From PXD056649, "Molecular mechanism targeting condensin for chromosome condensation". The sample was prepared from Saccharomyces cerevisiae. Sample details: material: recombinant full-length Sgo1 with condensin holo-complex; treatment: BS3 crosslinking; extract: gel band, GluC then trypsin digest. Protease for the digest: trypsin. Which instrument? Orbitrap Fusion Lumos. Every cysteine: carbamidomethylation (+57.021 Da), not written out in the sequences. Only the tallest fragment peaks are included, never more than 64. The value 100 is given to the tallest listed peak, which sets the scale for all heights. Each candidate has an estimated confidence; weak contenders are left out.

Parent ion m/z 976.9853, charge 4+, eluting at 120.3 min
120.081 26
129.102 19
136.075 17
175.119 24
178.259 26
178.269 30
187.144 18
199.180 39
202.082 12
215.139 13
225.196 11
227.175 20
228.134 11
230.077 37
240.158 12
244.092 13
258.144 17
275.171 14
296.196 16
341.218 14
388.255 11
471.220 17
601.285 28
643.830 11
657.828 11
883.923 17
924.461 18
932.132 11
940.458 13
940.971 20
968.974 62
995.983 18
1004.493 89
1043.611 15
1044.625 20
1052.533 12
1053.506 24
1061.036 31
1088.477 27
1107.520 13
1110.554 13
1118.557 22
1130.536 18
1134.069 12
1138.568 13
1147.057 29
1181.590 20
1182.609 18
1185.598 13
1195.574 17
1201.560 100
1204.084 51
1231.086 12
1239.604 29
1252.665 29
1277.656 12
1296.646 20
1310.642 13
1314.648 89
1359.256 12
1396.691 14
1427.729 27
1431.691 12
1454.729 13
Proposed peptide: LINFGFGHDEAILANGDIAGINNDIEKEMQNYLQK (0.99)
Precursor error: +0.5 ppm; Explained intensity: 70%; Backbone bonds with an ion: 20 of 34; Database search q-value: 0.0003; From protein: General negative regulator of transcription subunit 1 (CDC39, P25655); Position in protein: 573-607; Species: Saccharomyces cerevisiae; Measured neutral mass: 3903.912 Da
Matched peaks:
  120.081 F immonium
  129.102 y1-H2O
  136.075 Y immonium
  199.180 a2
  202.082 internal-ND-CO
  227.175 b2
  228.134 internal-IN
  230.077 internal-ND
  258.144 y2-NH3
  275.171 y2
  341.218 b3
  388.255 y3
  601.285 b11^2
  657.828 b12^2
  883.923 y14^2
  924.461 y7
  940.458 y15^2
  940.971 b18-NH3^2
  968.974 y16^2
  995.983 y17-NH3^2
  1004.493 y17^2
  1052.533 y18-NH3^2
  1053.506 y8
  1061.036 y18^2
  1118.557 y19^2
  1130.536 b10
  1147.057 y20^2
  1181.590 y9
  1195.574 y21-NH3^2
  1201.560 b11
  1204.084 y21^2
  1231.086 y22-NH3^2
  1239.604 y22^2
  1296.646 b12-H2O
  1310.642 y10
  1314.648 b12
  1427.729 b13